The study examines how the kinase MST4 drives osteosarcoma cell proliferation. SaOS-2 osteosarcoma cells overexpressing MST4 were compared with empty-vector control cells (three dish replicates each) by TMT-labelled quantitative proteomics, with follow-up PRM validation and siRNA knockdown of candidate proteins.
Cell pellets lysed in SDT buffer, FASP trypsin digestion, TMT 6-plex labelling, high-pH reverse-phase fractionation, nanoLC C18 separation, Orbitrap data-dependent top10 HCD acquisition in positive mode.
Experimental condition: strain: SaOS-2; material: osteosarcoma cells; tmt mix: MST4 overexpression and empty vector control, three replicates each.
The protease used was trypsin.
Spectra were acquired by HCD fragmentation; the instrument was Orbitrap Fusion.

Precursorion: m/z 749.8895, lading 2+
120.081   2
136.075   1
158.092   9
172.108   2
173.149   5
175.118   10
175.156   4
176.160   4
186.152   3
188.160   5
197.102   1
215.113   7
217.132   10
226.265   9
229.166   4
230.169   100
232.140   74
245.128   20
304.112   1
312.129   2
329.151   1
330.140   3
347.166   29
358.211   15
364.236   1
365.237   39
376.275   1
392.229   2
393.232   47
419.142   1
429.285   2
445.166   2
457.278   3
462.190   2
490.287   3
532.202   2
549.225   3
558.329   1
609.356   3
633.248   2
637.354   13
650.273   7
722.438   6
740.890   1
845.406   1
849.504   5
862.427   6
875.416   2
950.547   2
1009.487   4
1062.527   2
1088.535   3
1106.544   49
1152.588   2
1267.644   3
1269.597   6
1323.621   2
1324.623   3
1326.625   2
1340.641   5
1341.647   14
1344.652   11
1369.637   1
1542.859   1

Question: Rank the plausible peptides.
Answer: (tmt)-YPFIVTSDDGR (0.99)

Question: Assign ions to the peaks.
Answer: 175.118: y1 | 232.140: y2 | 347.166: y3 | 462.190: y4 | 549.225: y5 | 650.273: y6 | 862.427: y8 | 1009.487: y9 | 1106.544: y10 | 393.232: b1 | 490.287: b2 | 637.354: b3 | 849.504: b5 | 950.547: b6 | 1267.644: b9 | 158.092: y1-17 | 215.113: y2-17 | 330.140: y3-17 | 445.166: y4-17 | 532.202: y5-17 | 633.248: y6-17 | 1088.535: y10-18 | 365.237: a1 | 609.356: a3 | 740.890: parent-18^2 | 217.132: internal PF-28 | 245.128: internal PF | 304.112: internal TSD | 358.211: internal PFI | 419.142: internal TSDD | 457.278: internal PFIV | 558.329: internal PFIVT | 120.081: Imm-F | 136.075: Imm-Y | 230.169: tag ion

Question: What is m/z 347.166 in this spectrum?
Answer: The ion y3 accounts for m/z 347.166: the last 3 residues (DGR), charge 1+.